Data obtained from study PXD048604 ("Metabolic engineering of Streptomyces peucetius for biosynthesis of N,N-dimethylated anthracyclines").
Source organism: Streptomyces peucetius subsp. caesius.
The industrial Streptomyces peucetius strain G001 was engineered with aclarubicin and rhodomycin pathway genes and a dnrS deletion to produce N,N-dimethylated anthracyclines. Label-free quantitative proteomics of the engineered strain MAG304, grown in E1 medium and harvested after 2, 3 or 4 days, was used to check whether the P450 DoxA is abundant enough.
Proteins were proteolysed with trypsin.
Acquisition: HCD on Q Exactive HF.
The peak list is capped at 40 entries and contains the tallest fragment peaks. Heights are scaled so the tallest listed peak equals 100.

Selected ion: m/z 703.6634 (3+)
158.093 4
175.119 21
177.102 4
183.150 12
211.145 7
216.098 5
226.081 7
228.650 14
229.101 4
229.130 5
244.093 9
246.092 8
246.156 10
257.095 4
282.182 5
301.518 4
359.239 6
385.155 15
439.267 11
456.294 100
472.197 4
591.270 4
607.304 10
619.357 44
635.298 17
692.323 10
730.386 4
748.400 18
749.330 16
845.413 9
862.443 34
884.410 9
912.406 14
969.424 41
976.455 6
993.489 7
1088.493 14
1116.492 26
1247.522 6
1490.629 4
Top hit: C[+39.9949]LQLHGGYGFMNEYPIAR
Confidence: 75%
Neutral mass: 2107.968 Da
Marked peaks:
mz,ion
158.093,y(1)-NH3
175.119,y(1)
183.150,int(PI-CO)
211.145,int(PI)
216.098,int(NE-CO)
226.081,int(NE-H2O)
228.650,y(4)++
229.101,a(2)
229.130,y(2)-NH3
244.093,int(NE)
246.092,int(MN)
246.156,y(2)
257.095,b(2)
282.182,int(PIA)
359.239,y(3)
385.155,b(3)
439.267,y(4)-NH3
456.294,y(4)
607.304,a(5)
619.357,y(5)
635.298,b(5)
692.323,b(6)
730.386,y(6)-H2O
748.400,y(6)
845.413,y(7)-NH3
862.443,y(7)
884.410,a(8)
912.406,b(8)
969.424,b(9)
976.455,y(8)-NH3
993.489,y(8)
1088.493,a(10)
1116.492,b(10)
1247.522,b(11)
1490.629,b(13)